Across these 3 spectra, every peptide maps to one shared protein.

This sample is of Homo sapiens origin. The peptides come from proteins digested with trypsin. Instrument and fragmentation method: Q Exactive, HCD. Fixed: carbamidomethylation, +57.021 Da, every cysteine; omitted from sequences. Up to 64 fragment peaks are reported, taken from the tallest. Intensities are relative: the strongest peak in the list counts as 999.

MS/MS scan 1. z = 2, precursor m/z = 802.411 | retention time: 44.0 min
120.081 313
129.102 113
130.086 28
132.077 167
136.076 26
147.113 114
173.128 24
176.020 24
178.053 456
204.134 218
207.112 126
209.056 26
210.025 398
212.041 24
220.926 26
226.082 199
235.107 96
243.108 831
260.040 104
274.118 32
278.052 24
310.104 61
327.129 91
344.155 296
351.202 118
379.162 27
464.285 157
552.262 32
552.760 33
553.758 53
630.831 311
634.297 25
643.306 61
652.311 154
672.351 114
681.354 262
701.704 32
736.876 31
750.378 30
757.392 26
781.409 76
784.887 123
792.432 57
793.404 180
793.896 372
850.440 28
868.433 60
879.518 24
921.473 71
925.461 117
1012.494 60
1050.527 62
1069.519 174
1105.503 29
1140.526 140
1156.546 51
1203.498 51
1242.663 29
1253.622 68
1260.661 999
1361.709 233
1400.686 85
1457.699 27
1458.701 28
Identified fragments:
mz,ion
120.08,F immonium
129.10,y1-H2O
130.09,y1-NH3
147.11,y1
204.13,y2
226.08,b2-NH3
243.11,b2
327.13,b3-NH3
344.16,b3
351.20,y3
464.29,y4
630.83,y11^2
672.35,y12-H2O^2
681.35,y12^2
736.88,y13-NH3^2
792.43,y7
793.40,prec-H2O^2
793.90,prec-NH3^2
921.47,y8
1050.53,y9
1140.53,b10
1253.62,b11
1260.66,y11
1361.71,y12
1400.69,b12
1457.70,b13
1458.70,b13 iso1
ID: NQTPIEERGDLFGK - 99%

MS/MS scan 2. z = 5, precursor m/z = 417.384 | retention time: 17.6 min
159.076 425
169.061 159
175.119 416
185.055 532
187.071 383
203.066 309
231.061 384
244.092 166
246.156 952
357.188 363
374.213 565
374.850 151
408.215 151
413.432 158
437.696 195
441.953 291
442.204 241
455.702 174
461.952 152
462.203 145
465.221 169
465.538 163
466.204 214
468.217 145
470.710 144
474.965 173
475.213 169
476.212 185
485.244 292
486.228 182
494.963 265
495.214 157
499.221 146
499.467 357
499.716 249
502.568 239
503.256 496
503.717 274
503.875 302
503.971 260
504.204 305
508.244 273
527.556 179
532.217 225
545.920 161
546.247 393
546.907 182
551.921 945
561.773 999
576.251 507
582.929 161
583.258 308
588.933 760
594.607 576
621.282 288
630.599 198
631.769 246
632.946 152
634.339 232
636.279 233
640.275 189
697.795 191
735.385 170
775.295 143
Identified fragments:
mz,ion
159.08,a2
169.06,b2-H2O
175.12,y1
187.07,b2
203.07,internal DD-CO
231.06,internal DD
244.09,internal DQ
246.16,y2
357.19,y3-NH3
374.21,y3
374.85,y9^3
465.22,y11^3
485.24,y4-H2O
486.23,y4-NH3
503.26,y4
508.24,y12^3
527.56,b13^3
532.22,internal MERD
551.92,y13^3
561.77,y9^2
594.61,y14^3
632.95,y15^3
ID: ADDQMERDHRNPDEQAR - 99%

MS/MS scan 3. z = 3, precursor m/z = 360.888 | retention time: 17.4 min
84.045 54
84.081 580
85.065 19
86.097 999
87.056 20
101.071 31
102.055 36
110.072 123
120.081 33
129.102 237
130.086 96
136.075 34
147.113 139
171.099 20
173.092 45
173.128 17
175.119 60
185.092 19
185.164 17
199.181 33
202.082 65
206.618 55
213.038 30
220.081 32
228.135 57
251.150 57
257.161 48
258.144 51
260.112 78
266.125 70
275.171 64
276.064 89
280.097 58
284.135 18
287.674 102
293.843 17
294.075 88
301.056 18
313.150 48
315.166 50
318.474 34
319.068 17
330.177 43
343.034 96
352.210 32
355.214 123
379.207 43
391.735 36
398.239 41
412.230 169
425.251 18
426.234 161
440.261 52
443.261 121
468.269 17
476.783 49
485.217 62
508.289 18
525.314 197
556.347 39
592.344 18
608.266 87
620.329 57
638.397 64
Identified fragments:
mz,ion
84.05,Q-NH3 immonium
84.08,K-NH3 immonium
86.10,L/I immonium
87.06,N immonium
101.07,Q immonium
110.07,H immonium
129.10,y1-H2O
130.09,y1-NH3
147.11,y1
202.08,internal SN
206.62,y3^2
228.14,internal NL
251.15,internal IH
257.16,y2-H2O
258.14,y2-NH3
266.13,internal HQ
275.17,y2
313.15,b3-NH3
315.17,internal SNL
330.18,b3
355.21,prec-NH3^3
379.21,internal IHQ
412.23,y3
425.25,b4-H2O
426.23,b4-NH3
443.26,b4
468.27,y8-NH3^2
476.78,y8^2
508.29,y4-NH3
525.31,y4
556.35,b5
638.40,y5
ID: KSNLIIHQK - 99%

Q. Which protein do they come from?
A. Zinc finger protein 1 homolog (ZFP1, Q6P2D0).

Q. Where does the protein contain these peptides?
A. ADDQMERDHRNPDEQAR (52-68), NQTPIEERGDLFGK (75-88), KSNLIIHQK (308-316).

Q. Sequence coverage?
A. They account for 40 of the protein's 407 residues (10%).